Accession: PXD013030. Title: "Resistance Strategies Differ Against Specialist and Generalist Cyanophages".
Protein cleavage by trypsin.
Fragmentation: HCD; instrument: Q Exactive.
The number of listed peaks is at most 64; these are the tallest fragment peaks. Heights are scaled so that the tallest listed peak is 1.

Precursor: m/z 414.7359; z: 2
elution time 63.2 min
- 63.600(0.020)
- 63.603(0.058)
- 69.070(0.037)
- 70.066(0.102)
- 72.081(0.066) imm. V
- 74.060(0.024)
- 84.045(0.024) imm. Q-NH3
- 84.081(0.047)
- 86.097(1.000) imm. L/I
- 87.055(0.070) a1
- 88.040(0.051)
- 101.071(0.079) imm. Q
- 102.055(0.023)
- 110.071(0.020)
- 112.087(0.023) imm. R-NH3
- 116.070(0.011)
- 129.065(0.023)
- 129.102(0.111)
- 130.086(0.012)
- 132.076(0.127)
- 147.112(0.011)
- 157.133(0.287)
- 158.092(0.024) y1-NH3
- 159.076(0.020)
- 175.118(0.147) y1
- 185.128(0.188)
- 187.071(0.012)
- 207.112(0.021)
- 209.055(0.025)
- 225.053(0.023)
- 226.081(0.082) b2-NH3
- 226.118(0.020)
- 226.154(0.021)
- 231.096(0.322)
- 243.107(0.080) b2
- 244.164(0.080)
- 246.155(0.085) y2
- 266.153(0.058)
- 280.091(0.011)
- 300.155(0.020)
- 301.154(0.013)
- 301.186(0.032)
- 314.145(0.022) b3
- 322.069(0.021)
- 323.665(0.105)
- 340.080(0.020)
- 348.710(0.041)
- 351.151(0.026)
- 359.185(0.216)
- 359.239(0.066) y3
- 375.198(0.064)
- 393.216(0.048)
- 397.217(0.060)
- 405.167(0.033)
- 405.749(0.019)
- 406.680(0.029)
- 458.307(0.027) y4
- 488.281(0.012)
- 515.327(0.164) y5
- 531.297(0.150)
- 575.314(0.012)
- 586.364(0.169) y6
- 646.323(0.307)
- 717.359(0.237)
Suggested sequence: NQAGVLAR, almost certain
PTMs: none
Calculated mass: 827.4613 Da
Error: -4.9 ppm
Share of listed intensity explained: 40%
Bonds covered: 6 of 7